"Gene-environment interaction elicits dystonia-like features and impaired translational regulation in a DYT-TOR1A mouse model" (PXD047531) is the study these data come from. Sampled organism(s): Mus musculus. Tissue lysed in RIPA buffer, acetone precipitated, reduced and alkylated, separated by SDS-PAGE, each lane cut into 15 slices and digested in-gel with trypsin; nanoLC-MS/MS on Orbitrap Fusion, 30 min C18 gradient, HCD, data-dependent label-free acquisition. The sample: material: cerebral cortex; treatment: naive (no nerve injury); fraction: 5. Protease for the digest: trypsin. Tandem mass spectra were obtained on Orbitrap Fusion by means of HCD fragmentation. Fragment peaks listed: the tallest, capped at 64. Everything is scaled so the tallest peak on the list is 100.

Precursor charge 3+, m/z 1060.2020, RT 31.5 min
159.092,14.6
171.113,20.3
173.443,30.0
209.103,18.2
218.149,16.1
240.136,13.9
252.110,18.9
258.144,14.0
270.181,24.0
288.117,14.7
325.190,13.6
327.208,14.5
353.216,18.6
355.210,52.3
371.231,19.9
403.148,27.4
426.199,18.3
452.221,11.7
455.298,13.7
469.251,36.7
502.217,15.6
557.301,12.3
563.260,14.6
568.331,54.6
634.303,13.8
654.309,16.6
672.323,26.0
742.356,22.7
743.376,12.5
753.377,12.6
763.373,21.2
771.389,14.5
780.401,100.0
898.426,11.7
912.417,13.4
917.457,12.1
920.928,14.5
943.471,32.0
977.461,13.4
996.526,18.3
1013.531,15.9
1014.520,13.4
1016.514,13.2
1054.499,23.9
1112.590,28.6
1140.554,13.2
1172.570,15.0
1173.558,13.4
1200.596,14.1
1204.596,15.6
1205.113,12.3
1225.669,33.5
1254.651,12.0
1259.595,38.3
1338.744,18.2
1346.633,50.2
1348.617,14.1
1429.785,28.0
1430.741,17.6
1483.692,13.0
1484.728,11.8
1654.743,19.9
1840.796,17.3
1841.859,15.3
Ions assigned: 159.092 = W immonium | 171.113 = b2 | 209.103 = int HA | 218.149 = y2 | 240.136 = int GVT-H2O | 252.110 = int NH | 258.144 = int GVT | 270.181 = b3 | 288.117 = int TAD | 353.216 = b4-H2O | 355.210 = y3 | 371.231 = b4 | 403.148 = int TADD | 426.199 = int PDVN | 452.221 = y4-NH3 | 455.298 = int KNVI | 469.251 = y4 | 557.301 = b6 | 563.260 = int PDVNH | 568.331 = y5 | 654.309 = b7-H2O | 672.323 = b7 | 742.356 = y13^2 | 753.377 = b8-H2O | 763.373 = y7-NH3 | 771.389 = b8 | 780.401 = y7 | 912.417 = y16-NH3^2 | 920.928 = y16^2 | 943.471 = y8 | 977.461 = y17^2 | 1013.531 = b10 | 1054.499 = y9-NH3 | 1112.590 = b11 | 1140.554 = y20^2 | 1172.570 = y10 | 1204.596 = y21^2 | 1225.669 = b12 | 1259.595 = y11 | 1338.744 = b13 | 1346.633 = y12 | 1483.692 = y13 | 1654.743 = y15
What it could be:
1) LGVTADDVKNVIIWGNHSSTQYPDVNHAK - 99%
Modifications: none
Formula: C140H216N40O45
Calculated mass: 3177.5843 Da
Precursor mass error: -0.0 ppm
Share of listed intensity explained: 76%
Bond coverage: 22 of 28
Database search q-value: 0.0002
Observed mass: 3177.584 Da
Order not shown by the fragments: L1-G2, A5-D6, G15-N16, T20-Q21, P23-D24, A28-K29